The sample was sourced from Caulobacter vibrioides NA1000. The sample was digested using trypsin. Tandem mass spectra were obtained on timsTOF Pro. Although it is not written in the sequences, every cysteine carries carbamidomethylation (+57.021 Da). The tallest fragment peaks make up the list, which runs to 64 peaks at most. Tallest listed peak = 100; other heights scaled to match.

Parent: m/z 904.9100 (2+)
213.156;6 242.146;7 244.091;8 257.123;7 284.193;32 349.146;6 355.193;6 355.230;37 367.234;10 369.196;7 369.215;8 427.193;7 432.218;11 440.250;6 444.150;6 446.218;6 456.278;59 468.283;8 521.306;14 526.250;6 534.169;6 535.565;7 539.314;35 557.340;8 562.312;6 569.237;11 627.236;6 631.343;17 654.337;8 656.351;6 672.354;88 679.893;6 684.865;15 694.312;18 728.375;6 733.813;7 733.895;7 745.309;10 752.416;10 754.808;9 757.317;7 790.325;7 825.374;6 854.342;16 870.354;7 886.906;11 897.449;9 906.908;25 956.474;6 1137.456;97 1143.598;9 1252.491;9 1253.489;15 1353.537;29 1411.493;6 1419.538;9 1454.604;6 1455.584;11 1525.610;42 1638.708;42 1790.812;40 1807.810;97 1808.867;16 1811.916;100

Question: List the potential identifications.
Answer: {"AVIATTDPDACFDGAER": "99%"}

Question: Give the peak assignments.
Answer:
244.091	int. DGA
284.193	b3
355.230	b4
432.218	y4
444.150	int. PDAC
456.278	b5
539.314	b6-18
557.340	b6
569.237	y10^2+
654.337	b7-18
672.354	b7
694.312	y6
754.808	y14-17^2+
854.342	y7
1137.456	y10
1252.491	y11
1353.537	y12
1454.604	y13
1525.610	y14
1638.708	y15

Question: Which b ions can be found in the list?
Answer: b3, b4, b5, b6 and b7.

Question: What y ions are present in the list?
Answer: y4, y6, y7, y10, y11, y12, y13, y14 and y15.